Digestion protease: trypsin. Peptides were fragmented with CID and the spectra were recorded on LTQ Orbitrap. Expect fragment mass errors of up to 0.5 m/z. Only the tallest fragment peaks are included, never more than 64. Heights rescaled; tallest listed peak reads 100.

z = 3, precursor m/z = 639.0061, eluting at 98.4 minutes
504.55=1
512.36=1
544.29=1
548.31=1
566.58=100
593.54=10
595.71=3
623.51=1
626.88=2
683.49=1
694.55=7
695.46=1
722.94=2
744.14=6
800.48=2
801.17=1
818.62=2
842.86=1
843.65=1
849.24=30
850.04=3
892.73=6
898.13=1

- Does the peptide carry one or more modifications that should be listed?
  No, none.

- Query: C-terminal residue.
  K, that is, lysine.

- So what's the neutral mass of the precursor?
  Subtract 1.00728 from the m/z and multiply the result by 3: 1913.996 Da.

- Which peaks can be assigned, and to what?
  y10++ = 593.54, y12++ +SD = 694.55, y13++ +V = 744.14, y15++ +PL = 849.24, y15+++ = 566.58, y16++ +S = 892.73, y16+++ = 595.71

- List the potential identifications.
  MSPLVSDLHLYDIANVK - 99%

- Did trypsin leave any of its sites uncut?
  None.

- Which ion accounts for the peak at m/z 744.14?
  That's y13++ at m/z 744.14, in other words the last 13 residues (VSDLHLYDIANVK), charge 2+.